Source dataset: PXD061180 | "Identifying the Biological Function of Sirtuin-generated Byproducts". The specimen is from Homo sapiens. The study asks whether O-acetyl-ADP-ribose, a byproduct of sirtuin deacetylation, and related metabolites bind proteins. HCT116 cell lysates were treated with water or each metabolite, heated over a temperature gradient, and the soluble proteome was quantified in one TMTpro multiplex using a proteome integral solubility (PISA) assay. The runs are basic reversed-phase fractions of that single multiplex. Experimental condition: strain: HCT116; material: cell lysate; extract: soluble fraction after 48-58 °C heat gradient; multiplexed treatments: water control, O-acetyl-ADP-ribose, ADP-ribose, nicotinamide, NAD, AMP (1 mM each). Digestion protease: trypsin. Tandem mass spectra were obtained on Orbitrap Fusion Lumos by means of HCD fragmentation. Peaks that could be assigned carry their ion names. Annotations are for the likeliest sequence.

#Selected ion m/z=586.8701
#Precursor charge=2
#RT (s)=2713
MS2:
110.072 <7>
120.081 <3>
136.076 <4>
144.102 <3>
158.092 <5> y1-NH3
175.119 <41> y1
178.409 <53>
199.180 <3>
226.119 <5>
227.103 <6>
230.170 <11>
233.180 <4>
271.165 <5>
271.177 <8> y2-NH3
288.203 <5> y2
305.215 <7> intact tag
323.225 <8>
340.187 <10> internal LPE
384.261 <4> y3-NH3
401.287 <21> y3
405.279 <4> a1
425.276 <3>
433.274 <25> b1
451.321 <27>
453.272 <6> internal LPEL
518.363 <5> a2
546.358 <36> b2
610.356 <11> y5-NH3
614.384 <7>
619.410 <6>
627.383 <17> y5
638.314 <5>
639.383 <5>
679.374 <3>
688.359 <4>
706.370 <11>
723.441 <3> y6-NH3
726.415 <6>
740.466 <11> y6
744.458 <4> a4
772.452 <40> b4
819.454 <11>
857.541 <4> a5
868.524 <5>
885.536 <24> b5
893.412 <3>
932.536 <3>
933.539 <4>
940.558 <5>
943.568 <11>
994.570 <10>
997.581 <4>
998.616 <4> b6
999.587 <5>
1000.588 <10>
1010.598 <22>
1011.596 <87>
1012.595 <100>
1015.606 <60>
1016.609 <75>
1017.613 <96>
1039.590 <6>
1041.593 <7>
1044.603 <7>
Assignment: (tmtpro)-QLPELIR
Confidence in the match: tentative, 50%
Could also be: (tmtpro)-QLPEILR (tentative, 50%)